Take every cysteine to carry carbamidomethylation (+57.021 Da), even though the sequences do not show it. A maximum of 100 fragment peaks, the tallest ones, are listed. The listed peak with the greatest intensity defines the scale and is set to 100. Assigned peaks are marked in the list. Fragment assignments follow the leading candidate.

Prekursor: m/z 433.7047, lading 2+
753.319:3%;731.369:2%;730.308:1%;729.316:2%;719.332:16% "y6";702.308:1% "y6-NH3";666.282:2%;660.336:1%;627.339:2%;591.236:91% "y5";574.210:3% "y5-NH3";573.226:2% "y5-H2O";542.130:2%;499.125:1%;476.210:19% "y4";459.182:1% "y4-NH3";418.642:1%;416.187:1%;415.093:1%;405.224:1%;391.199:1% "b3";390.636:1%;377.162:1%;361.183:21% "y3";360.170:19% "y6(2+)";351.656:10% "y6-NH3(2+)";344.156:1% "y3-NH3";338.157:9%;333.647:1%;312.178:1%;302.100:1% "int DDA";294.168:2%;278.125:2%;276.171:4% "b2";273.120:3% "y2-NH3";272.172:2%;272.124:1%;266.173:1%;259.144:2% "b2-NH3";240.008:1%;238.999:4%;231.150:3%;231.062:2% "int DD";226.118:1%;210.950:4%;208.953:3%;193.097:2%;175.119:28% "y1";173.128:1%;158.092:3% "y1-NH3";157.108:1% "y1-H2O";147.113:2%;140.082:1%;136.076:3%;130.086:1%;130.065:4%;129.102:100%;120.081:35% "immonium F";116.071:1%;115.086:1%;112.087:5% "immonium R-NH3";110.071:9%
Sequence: FKDDADR 99%
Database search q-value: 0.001; Precursor neutral mass: 865.395 Da; Residues whose order the peaks leave open: A5-D6

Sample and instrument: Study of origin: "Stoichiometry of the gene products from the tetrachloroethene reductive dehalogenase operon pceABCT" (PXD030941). The biological material was derived from Dehalobacter restrictus. Digestion enzyme: trypsin. Spectra from Orbitrap Exploris 480, fragmentation method HCD.